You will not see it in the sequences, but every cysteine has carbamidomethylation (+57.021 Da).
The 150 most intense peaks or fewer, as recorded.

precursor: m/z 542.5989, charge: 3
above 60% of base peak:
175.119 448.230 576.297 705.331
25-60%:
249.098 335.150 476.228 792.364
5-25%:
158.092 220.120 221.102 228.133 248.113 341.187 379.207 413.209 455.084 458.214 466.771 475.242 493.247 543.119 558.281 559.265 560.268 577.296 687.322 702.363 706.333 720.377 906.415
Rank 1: QHLNLNNSEQLCR [0.99]
Chemical formula: C65H108N24O23S
Calculated monoisotopic mass: 1624.7740 Da
Matched intensity: 88%
Source protein: Phosphatidylserine lipase ABHD16A (Abhd16a, Q9Z1Q2)
Position in protein: 405-417
Taxon: Mus musculus
Neutral mass: 1624.775 Da
Residues the ladder does not order: Q1-L3, L5-N6
Matched peaks:
158.09 → y1-NH3+
175.12 → y1+
228.13 → int LN
248.11 → b2-H2O+
249.10 → b2-NH3+
335.15 → y2+
379.21 → b3+
448.23 → y3+
475.24 → b4-H2O+
476.23 → b4-NH3+
493.25 → b4+
558.28 → y4-H2O+
559.27 → y4-NH3+
560.27 → y4-NH3+ iso1
576.30 → y4+
577.30 → y4+ iso1
687.32 → y5-H2O+
702.36 → b6-H2O+
705.33 → y5+
706.33 → y5+ iso1
720.38 → b6+
792.36 → y6+
906.42 → y7+

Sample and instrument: Sample origin: Mus musculus. Digestion protease: trypsin. The mass spectrometer was Q Exactive.